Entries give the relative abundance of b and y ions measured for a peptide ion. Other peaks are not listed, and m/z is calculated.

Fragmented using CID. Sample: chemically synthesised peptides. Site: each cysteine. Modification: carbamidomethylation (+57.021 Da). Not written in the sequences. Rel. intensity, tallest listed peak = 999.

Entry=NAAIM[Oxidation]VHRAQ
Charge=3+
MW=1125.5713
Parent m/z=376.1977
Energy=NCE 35
147.076   10 <y1>
186.087   100 <b2>
257.124   30 <b3>
370.208   140 <b4>
435.734   290 <y7²⁺>
471.253   999 <y8²⁺>
506.771   110 <y9²⁺>
511.274   120 <y4>
517.244   10 <b5>

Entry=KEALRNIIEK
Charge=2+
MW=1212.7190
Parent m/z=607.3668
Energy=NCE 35
258.145   110 <b2>
276.155   70 <y2>
299.687   10 <b5²⁺>
356.709   10 <b6²⁺>
389.239   60 <y3>
413.251   40 <b7²⁺>
442.266   20 <b4>
469.793   120 <b8²⁺>
478.798   140 <y8²⁺>
502.324   30 <y4>
534.314   300 <b9²⁺>
543.319   450 <y9²⁺>
598.367   999 <b5>
616.366   20 <y5>
712.410   40 <b6>
772.468   40 <y6>
825.494   100 <b7>
885.552   40 <y7>
938.578   350 <b8>
956.589   120 <y8>
1067.621   230 <b9>
1085.631   130 <y9>

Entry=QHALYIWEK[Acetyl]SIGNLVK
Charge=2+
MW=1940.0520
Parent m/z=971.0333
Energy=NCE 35
337.162   40 <b3>
359.265   60 <y3>
450.246   50 <b4>
450.779   40 <y8²⁺>
473.308   240 <y4>
515.301   10 <y9²⁺>
521.261   10 <b8²⁺>
530.330   290 <y5>
613.309   140 <b5>
643.414   180 <y6>
664.882   10 <y11²⁺>
706.372   20 <b11²⁺>
726.393   230 <b6>
730.446   350 <y7>
734.883   20 <b12²⁺>
746.414   40 <y12²⁺>
791.904   40 <b13²⁺>
802.956   40 <y13²⁺>
838.475   40 <y14²⁺>
848.446   60 <b14²⁺>
897.981   210 <b15²⁺>
900.551   260 <y8>
907.004   160 <y15²⁺>
912.473   130 <b7>
1029.594   360 <y9>
1041.515   90 <b8>
1211.621   100 <b9>
1215.673   999 <y10>
1298.653   50 <b10>
1328.757   539 <y11>
1411.737   50 <b11>
1468.758   140 <b12>
1491.821   370 <y12>
1582.801   30 <b13>
1604.905   130 <y13>
1675.942   230 <y14>
1695.885   20 <b14>
1794.954   20 <b15>

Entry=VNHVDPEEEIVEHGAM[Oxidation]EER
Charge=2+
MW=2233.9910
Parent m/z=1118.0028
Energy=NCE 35
351.178   60 <b3>
433.204   40 <y3>
450.246   130 <b4>
525.230   20 <b9²⁺>
565.273   559 <b5>
593.780   30 <y10²⁺>
651.277   30 <y5>
662.326   20 <b6>
708.298   180 <y6>
764.357   10 <b13²⁺>
787.344   20 <y13²⁺>
791.368   60 <b7>
828.387   60 <b15²⁺>
835.870   80 <y14²⁺>
845.357   300 <y7>
893.383   50 <y15²⁺>
920.411   60 <b8>
942.918   90 <y16²⁺>
974.400   200 <y8>
1011.447   340 <y17²⁺>
1030.947   10 <b18²⁺>
1049.453   90 <b9>
1068.469   70 <y18²⁺>
1073.468   280 <y9>
1162.537   220 <b10>
1186.552   110 <y10>
1261.606   170 <b11>
1315.595   90 <y11>
1390.649   300 <b12>
1444.637   80 <y12>
1527.707   180 <b13>
1584.729   20 <b14>
1655.766   30 <b15>
1670.733   999 <y14>
1785.760   130 <y15>
1884.828   20 <y16>
1931.844   30 <b17>

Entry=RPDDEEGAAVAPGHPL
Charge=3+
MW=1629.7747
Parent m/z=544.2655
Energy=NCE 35
229.155   50 <y2>
242.611   20 <b4²⁺>
260.648   80 <y5²⁺>
296.166   30 <y6²⁺>
345.700   30 <y7²⁺>
371.654   20 <b6²⁺>
381.219   30 <y8²⁺>
400.164   20 <b7²⁺>
423.235   30 <y4>
435.683   100 <b8²⁺>
445.248   40 <y10²⁺>
471.202   410 <b9²⁺>
484.215   20 <b4>
509.769   60 <y11²⁺>
520.288   999 <y5>
556.254   709 <b11²⁺>
591.325   260 <y6>
613.258   20 <b5>
631.804   10 <y13²⁺>
689.318   10 <y14²⁺>
690.393   110 <y7>
701.821   50 <b14²⁺>
742.300   40 <b6>
750.347   80 <b15²⁺>
761.430   30 <y8>
870.359   30 <b8>
941.396   100 <b9>
1040.464   10 <b10>
1111.501   10 <b11>